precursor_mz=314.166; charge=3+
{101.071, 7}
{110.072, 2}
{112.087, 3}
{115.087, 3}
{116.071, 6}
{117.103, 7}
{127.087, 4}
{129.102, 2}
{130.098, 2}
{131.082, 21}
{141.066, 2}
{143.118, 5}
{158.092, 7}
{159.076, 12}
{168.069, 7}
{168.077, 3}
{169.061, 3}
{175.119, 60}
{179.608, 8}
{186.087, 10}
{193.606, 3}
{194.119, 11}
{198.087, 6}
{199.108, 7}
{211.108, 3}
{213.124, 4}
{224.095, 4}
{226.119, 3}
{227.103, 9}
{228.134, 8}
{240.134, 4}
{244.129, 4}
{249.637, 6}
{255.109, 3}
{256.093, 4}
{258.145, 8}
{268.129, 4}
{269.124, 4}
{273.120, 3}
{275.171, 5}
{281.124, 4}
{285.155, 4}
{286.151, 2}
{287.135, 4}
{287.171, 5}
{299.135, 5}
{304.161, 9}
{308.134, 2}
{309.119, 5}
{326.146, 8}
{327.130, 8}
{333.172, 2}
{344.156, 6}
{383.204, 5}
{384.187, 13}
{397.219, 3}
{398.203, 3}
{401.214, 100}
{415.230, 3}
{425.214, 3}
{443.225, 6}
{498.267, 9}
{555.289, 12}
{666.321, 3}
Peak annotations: 175.12 (y1 +R), 304.16 (y2 +E), 401.21 (y3 +P), 498.27 (y4 +P), 249.64 (y4 2+), 555.29 (y5 +G), 285.16 (y8 3+ +AVQ), 159.08 (b2 +SA), 258.15 (b3 +V), 443.23 (b5 +QG), 158.09 (y1-NH3), 286.15 (y2-H2O), 287.14 (y2-NH3), 383.20 (y3-H2O), 384.19 (y3-NH3), 666.32 (y6-NH3), 333.17 (y6-H2O 2+), 141.07 (b2-H2O), 240.13 (b3-H2O), 425.21 (b5-H2O), 131.08 (a2), 415.23 (a5), 186.09 (int QG), 199.11 (int PE-CO), 227.10 (int PE), 228.13 (int VQ), 101.07 (Imm-Q), 112.09 (Imm-R-NH3)
Best candidate: SAVQGPPER
Estimated probability: 0.99
Modified residues: none
Formula: C39H65N13O14
Matched intensity: 68%
Measured neutral mass: 939.476 Da
Stretches of unproven order: none

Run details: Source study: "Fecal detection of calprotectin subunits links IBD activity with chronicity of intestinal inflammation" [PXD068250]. Species sampled: Homo sapiens. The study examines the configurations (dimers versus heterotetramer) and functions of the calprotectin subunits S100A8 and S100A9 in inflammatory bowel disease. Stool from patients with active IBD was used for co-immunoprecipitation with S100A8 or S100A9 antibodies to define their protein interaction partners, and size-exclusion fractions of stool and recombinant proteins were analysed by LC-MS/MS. Protease: trypsin. How were the spectra acquired? On Orbitrap Eclipse, using HCD.